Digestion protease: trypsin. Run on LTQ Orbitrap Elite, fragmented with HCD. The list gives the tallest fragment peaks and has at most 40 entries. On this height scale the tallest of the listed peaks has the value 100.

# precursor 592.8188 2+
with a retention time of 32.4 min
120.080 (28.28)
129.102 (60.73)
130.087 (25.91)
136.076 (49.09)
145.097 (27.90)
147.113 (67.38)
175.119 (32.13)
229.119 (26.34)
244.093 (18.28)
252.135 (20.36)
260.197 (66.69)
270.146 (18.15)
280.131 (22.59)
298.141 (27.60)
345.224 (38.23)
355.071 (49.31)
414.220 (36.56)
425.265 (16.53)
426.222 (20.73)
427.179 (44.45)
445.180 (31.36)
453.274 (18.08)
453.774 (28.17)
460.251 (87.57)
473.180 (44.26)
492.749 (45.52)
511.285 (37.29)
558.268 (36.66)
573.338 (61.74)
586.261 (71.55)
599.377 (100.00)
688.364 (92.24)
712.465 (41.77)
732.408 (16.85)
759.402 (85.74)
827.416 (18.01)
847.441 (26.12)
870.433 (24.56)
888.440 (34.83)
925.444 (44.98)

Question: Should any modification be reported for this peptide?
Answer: Negative.

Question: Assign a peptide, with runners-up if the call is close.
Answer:
1. YDGHLPIEIK (prob. 99%)

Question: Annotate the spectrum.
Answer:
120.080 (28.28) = n/a
129.102 (60.73) = y1-18
130.087 (25.91) = y1-17
136.076 (49.09) = imm. Y
145.097 (27.90) = n/a
147.113 (67.38) = y1
175.119 (32.13) = n/a
229.119 (26.34) = n/a
244.093 (18.28) = n/a
252.135 (20.36) = n/a
260.197 (66.69) = y2
270.146 (18.15) = n/a
280.131 (22.59) = n/a
298.141 (27.60) = n/a
345.224 (38.23) = n/a
355.071 (49.31) = n/a
414.220 (36.56) = n/a
425.265 (16.53) = y7^2
426.222 (20.73) = n/a
427.179 (44.45) = n/a
445.180 (31.36) = n/a
453.274 (18.08) = int(LPIE)
453.774 (28.17) = y8^2
460.251 (87.57) = n/a
473.180 (44.26) = b4
492.749 (45.52) = n/a
511.285 (37.29) = y9^2
558.268 (36.66) = a5
573.338 (61.74) = n/a
586.261 (71.55) = b5
599.377 (100.00) = y5
688.364 (92.24) = n/a
712.465 (41.77) = y6
732.408 (16.85) = n/a
759.402 (85.74) = n/a
827.416 (18.01) = n/a
847.441 (26.12) = n/a
870.433 (24.56) = n/a
888.440 (34.83) = n/a
925.444 (44.98) = b8

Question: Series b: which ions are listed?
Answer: b4, b5 and b8.

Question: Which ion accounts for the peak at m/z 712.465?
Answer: m/z 712.465 represents y6, namely the last 6 residues (LPIEIK), charge 1+.